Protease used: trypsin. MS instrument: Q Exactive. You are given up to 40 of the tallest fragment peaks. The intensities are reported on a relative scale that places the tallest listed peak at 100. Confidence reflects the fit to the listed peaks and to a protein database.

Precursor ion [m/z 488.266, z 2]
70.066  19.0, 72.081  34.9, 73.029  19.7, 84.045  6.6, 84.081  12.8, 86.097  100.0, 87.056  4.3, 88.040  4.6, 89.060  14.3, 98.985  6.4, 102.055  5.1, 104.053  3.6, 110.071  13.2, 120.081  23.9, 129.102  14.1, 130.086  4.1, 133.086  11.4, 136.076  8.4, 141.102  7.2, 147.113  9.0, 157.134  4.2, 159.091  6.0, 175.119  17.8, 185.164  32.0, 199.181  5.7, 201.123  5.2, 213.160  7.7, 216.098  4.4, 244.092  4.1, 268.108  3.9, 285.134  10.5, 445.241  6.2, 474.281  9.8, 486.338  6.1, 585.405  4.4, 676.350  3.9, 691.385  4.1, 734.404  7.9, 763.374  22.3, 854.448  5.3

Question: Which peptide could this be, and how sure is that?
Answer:
- LVSSDLWR, strong

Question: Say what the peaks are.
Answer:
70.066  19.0 none, 72.081  34.9 imm(V), 73.029  19.7 none, 84.045  6.6 none, 84.081  12.8 none, 86.097  100.0 imm(L/I), 87.056  4.3 none, 88.040  4.6 imm(D), 89.060  14.3 none, 98.985  6.4 none, 102.055  5.1 none, 104.053  3.6 none, 110.071  13.2 none, 120.081  23.9 none, 129.102  14.1 none, 130.086  4.1 none, 133.086  11.4 none, 136.076  8.4 none, 141.102  7.2 none, 147.113  9.0 none, 157.134  4.2 none, 159.091  6.0 imm(W), 175.119  17.8 y1+, 185.164  32.0 a2+, 199.181  5.7 none, 201.123  5.2 none, 213.160  7.7 b2+, 216.098  4.4 none, 244.092  4.1 none, 268.108  3.9 none, 285.134  10.5 none, 445.241  6.2 none, 474.281  9.8 y3+, 486.338  6.1 none, 585.405  4.4 none, 676.350  3.9 none, 691.385  4.1 none, 734.404  7.9 none, 763.374  22.3 y6+, 854.448  5.3 none